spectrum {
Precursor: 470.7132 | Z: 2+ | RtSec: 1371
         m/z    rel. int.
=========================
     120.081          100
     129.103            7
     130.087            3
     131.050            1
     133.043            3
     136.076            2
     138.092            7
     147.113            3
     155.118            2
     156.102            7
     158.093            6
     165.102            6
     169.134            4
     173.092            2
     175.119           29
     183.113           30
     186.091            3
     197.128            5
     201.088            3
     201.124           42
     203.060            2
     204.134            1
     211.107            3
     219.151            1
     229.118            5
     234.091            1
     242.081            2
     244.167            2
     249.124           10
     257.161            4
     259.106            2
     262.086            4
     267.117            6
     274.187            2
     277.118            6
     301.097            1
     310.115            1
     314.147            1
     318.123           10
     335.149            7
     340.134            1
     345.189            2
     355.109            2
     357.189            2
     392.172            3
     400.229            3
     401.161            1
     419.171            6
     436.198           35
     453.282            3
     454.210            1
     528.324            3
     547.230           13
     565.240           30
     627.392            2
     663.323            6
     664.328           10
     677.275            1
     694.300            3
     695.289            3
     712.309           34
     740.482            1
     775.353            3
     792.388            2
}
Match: EVFETC(+57.02)R
Probability: 0.99
Mods: carbamidomethylation on C6 | Theoretical neutral mass: 939.4120 Da | Precursor error: -0.2 ppm | Explained intensity: 69% | Bond coverage: 5 of 6 | Observed mass: 939.412 Da | Residues whose order the peaks leave open: E1-V2
Explained peaks: {"y1+": 175.12, "y2+": 335.15, "y3+": 436.20, "y4+": 565.24, "y5+": 712.31, "b2+": 229.12, "y1-NH3+": 158.09, "y2-NH3+": 318.12, "y3-NH3+": 419.17, "y4-H2O+": 547.23, "y5-H2O+": 694.30, "y5-NH3+": 695.29, "b2-H2O+": 211.11, "a2+": 201.12, "TC(+57.02)-CO internal": 234.09, "FE-CO internal": 249.12, "FE-H2O internal": 259.11, "TC(+57.02) internal": 262.09, "FE internal": 277.12, "imm F": 120.08, "imm C(cam)": 133.04}

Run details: The study covers Candida albicans and Proteus mirabilis HI4320. Experimental condition: strain: HI4320; medium: KBM cell culture medium; treatment: none (unconditioned medium); time: 5 h. Cleaved with trypsin. Acquisition instrument: Q Exactive HF.